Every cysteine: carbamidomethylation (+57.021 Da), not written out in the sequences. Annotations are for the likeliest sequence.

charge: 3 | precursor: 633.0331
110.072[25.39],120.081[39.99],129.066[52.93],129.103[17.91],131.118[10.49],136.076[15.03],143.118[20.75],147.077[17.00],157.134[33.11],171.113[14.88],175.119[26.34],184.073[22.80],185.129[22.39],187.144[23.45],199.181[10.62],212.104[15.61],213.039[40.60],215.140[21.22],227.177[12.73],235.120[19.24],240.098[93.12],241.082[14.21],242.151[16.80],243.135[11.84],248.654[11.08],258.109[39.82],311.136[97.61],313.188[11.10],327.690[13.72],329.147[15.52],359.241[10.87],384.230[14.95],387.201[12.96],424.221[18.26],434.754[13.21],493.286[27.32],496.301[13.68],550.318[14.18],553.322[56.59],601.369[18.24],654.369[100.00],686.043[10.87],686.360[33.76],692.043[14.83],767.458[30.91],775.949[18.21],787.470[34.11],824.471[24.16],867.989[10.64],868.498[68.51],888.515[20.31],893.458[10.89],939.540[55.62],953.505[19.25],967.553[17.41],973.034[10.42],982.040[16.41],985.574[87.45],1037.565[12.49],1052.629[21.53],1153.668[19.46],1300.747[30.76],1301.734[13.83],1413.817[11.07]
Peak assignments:
- y1, 175.12
- a2, 215.14
- b2, 243.14
- y9^2, 493.29
- y5, 601.37
- b6, 686.36
- y7, 787.47
- y8, 888.52
- y9-18, 967.55
- y9, 985.57
Sequence: IEVVNMLIPTSVVDIVR [probable]
Modified residues: none
Molecular formula: C85H149N21O25S
Monoisotopic mass: 1896.0754 Da
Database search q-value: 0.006
Precursor neutral mass: 1896.077 Da
Order not fixed by the main ion series: I1-E2, V3-M6, S11-V12, V13-V16
Probably co-isolated: EQALQEVSPHLFTIATLTGHAIR, charge 4, m/z 633.85; its peaks: b2 258.11, b3 329.15, y3 359.24, y4 496.30, y5 553.32, y6 654.37, y7 767.46, y8 868.50, y9 939.54, y10 1052.63, y11 1153.67, y12 1300.75, y13 1413.82

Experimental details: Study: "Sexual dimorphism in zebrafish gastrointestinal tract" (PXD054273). The origin of the sample is Danio rerio. Sample details: material: gastrointestinal tract. The digesting enzyme was trypsin. Mass spectrometer Q Exactive HF, fragmentation HCD.